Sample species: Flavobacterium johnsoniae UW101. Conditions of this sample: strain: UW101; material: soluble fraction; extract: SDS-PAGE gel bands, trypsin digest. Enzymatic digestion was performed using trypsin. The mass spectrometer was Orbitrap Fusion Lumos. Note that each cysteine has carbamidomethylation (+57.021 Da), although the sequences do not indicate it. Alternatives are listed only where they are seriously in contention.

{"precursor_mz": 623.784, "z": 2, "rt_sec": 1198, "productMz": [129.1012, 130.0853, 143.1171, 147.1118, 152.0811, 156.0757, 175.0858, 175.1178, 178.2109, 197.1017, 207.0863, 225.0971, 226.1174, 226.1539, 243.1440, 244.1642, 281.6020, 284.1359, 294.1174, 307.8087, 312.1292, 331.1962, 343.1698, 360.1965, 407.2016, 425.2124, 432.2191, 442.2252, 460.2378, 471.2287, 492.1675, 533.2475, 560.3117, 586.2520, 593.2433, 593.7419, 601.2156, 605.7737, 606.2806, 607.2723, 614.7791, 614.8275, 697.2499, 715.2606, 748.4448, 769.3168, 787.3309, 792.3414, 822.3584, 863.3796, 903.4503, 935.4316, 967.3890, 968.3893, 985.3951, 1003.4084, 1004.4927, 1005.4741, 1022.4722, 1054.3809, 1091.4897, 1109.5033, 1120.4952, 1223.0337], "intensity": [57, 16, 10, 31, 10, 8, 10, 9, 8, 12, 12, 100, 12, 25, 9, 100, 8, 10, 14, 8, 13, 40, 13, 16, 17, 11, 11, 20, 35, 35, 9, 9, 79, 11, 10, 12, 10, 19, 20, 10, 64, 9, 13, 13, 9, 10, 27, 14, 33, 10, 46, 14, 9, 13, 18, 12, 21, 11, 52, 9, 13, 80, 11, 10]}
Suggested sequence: HSSIGSW[Dioxidation]ESPK
Confidence: 85%
Formula: C53H79N15O20 | Theoretical neutral mass: 1245.5626 Da | Protein match: Peptidase family U32 (Fjoh_1744, A5FJ37) | Order taken from the database: G5-W7
Annotation: 225.0971 [b2]; 244.1642 [y2]; 1109.5033 [y10]; 614.7791 [prec-18^2]; 129.1012 [y1-18]; 1022.4722 [y9]; 331.1962 [y3]; 460.2378 [y4]; 822.3584 [y7]; 147.1118 [y1]; 787.3309 [b7]; 226.1539 [y2-18]; 442.2252 [y4-18]; 985.3951 [b9-18]; 407.2016 [b4-18]; 130.0853 [y1-17]; 294.1174 [b3-18]; 1091.4897 [y10-18]; 312.1292 [b3]; 1003.4084 [b9]; 197.1017 [a2]; 207.0863 [b2-18]; 425.2124 [b4]; 769.3168 [b7-18]; 284.1359 [a3]; 492.1675 [internal-GSW[Dioxidation]E]